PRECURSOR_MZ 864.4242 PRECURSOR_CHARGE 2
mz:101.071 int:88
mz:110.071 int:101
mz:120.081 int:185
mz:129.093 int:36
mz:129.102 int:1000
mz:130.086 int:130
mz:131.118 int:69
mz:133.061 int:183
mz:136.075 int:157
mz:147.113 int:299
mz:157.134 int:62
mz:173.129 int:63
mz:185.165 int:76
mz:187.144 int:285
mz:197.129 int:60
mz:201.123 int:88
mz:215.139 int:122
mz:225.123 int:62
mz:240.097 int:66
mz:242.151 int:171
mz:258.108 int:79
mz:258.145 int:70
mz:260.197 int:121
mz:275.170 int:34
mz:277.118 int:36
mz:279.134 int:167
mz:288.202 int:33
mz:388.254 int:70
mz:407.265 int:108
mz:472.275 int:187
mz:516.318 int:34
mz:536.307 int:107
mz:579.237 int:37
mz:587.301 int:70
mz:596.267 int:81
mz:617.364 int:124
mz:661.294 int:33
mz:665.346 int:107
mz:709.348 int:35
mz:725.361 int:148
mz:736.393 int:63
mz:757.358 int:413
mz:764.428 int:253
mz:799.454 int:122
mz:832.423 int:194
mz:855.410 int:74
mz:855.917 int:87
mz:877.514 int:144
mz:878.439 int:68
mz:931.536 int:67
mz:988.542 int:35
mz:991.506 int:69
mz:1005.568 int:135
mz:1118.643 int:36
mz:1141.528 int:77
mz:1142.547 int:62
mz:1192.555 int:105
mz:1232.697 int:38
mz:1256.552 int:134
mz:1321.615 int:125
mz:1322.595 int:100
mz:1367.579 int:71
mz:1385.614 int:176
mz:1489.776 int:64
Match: TLKEDTM[+15.9949]EVEEFLK, probability 99%
PTMs: oxidation on M7 | Theoretical neutral mass: 1726.8335 Da | Precursor mass error: +0.2 ppm | Explained intensity: 54% | Bond coverage: 9 of 13 | Measured neutral mass: 1726.834 Da | Residues the ladder does not order: T1-L2, T6-V9
Assignments:
mz:101.071 int:88 <unknown>
mz:110.071 int:101 <unknown>
mz:120.081 int:185 <imm(F)>
mz:129.093 int:36 <unknown>
mz:129.102 int:1000 <y(1)-18>
mz:130.086 int:130 <y(1)-17>
mz:131.118 int:69 <unknown>
mz:133.061 int:183 <unknown>
mz:136.075 int:157 <unknown>
mz:147.113 int:299 <y(1)>
mz:157.134 int:62 <unknown>
mz:173.129 int:63 <unknown>
mz:185.165 int:76 <unknown>
mz:187.144 int:285 <a(2)>
mz:197.129 int:60 <b(2)-18>
mz:201.123 int:88 <unknown>
mz:215.139 int:122 <b(2)>
mz:225.123 int:62 <unknown>
mz:240.097 int:66 <unknown>
mz:242.151 int:171 <unknown>
mz:258.108 int:79 <unknown>
mz:258.145 int:70 <int. KE>
mz:260.197 int:121 <y(2)>
mz:275.170 int:34 <unknown>
mz:277.118 int:36 <int. EF>
mz:279.134 int:167 <unknown>
mz:288.202 int:33 <unknown>
mz:388.254 int:70 <unknown>
mz:407.265 int:108 <y(3)>
mz:472.275 int:187 <b(4)>
mz:516.318 int:34 <unknown>
mz:536.307 int:107 <y(4)>
mz:579.237 int:37 <unknown>
mz:587.301 int:70 <b(5)>
mz:596.267 int:81 <unknown>
mz:617.364 int:124 <unknown>
mz:661.294 int:33 <b(11)(2+)>
mz:665.346 int:107 <y(5)>
mz:709.348 int:35 <unknown>
mz:725.361 int:148 <y(12)-64(2+)>
mz:736.393 int:63 <unknown>
mz:757.358 int:413 <y(12)(2+)>
mz:764.428 int:253 <unknown>
mz:799.454 int:122 <unknown>
mz:832.423 int:194 <precursor-64(2+)>
mz:855.410 int:74 <precursor-18(2+)>
mz:855.917 int:87 <precursor-17(2+)>
mz:877.514 int:144 <unknown>
mz:878.439 int:68 <unknown>
mz:931.536 int:67 <unknown>
mz:988.542 int:35 <unknown>
mz:991.506 int:69 <unknown>
mz:1005.568 int:135 <unknown>
mz:1118.643 int:36 <unknown>
mz:1141.528 int:77 <unknown>
mz:1142.547 int:62 <unknown>
mz:1192.555 int:105 <unknown>
mz:1232.697 int:38 <unknown>
mz:1256.552 int:134 <unknown>
mz:1321.615 int:125 <y(11)-64>
mz:1322.595 int:100 <unknown>
mz:1367.579 int:71 <unknown>
mz:1385.614 int:176 <y(11)>
mz:1489.776 int:64 <unknown>

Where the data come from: The sample originates from Homo sapiens. Sample conditions: extract: multidrug inhibitor bead kinase enrichment; method: 2 m monolithic silica-C18 column, Q Exactive. Peptides were generated by digestion with trypsin. Fragmentation technique: HCD.